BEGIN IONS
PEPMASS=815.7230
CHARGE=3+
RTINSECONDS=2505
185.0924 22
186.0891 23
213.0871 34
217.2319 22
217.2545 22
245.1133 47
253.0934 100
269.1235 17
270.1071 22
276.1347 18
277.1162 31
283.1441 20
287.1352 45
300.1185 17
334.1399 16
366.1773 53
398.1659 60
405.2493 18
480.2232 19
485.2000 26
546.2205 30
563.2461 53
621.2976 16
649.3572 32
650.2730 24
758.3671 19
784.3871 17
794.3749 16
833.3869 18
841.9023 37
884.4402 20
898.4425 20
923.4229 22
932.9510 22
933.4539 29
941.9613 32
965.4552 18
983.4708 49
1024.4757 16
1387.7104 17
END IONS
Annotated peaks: y5 = 563.2461; y6 +S = 650.2730; y18++ = 983.4708; b2 +DH = 253.0934; b3 +I = 366.1773; b4 +N = 480.2232; b7 +KDA = 794.3749; b8 +E = 923.4229; b9 +T = 1024.4757; b14++ = 784.3871; b15++ +D = 841.9023; b16++ +I = 898.4425; b17++ +S = 941.9613; y2-H2O = 276.1347; y2-NH3 = 277.1162; y3-NH3 = 334.1399; y5-NH3 = 546.2205; b15-NH3++ = 833.3869; b17-H2O++ = 932.9510; b17-NH3++ = 933.4539; int SP = 185.0924; int GQ = 186.0891; int PD = 213.0871; int PDG = 270.1071; int SPD = 300.1185; int PDGQ = 398.1659
First choice: DHINKDAETKSLTNDISPDGQF [high]
Molecular formula: C103H161N29O40
Theoretical neutral mass: 2444.1456 Da
Precursor mass error: +0.7 ppm
Bonds covered: 10 of 21
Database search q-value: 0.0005
Source protein: Uncharacterized protein (HERILL_LOCUS5470, A0A7R8UKM0)
Location: 17-38
Protein's organism: Hermetia illucens
Measured neutral mass: 2444.147 Da

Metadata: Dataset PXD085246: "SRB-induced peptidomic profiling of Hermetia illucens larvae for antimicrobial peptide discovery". Derived from Hermetia illucens. The study looks for antimicrobial peptides that black soldier fly larvae make when challenged with the sulfate-reducing bacterium Desulfovibrio vulgaris. Fifth-instar larvae injected with D. vulgaris were compared with untreated control larvae by peptidomics, and upregulated peptides were screened as antimicrobial candidates. Sample details: material: whole larvae; time: fifth-instar larvae, 24 h after challenge; treatment: untreated control; extract: 8 M urea lysate, ultrafiltration filtrate (peptides). The analysis was done without digesting the sample with a protease. The mass spectrometer used was Q Exactive HF-X, with HCD as the fragmentation method.